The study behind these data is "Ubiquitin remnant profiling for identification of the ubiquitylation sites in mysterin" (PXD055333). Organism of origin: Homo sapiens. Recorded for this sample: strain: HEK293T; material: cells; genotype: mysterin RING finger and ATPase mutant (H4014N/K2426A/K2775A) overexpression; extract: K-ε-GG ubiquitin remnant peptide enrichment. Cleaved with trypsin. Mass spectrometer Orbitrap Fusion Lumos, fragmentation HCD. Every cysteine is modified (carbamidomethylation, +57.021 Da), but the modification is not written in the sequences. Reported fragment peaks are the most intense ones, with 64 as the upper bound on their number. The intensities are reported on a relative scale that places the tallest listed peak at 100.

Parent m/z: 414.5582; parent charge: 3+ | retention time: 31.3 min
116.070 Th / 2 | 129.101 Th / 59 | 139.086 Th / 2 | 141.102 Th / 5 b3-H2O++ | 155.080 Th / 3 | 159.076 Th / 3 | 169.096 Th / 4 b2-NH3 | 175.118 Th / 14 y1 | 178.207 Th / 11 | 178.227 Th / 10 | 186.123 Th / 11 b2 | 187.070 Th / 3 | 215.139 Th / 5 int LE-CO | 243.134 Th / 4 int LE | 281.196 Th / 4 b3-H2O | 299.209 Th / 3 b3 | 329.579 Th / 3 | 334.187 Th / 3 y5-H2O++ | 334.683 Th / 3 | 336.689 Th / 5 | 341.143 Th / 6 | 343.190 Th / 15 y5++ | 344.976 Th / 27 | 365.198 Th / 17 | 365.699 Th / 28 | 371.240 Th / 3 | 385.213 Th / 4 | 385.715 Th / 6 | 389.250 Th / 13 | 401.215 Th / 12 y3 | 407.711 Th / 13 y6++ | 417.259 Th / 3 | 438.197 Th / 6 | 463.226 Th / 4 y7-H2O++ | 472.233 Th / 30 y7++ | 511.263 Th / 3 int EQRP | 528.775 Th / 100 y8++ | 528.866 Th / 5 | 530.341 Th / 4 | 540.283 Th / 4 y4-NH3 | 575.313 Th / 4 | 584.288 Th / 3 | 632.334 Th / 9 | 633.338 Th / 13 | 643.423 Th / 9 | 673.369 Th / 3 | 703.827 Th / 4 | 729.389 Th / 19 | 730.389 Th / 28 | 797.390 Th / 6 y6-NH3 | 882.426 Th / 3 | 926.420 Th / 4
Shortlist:
  GKLEEQRPER (0.99)
Modified residues: none | Molecular formula: C51H88N18O18 | Monoisotopic mass: 1240.6524 Da | Precursor mass error: +0.3 ppm | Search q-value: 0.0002 | Neutral mass: 1240.653 Da | Order not fixed by the main ion series: G1-K2, Q6-R7, P8-E9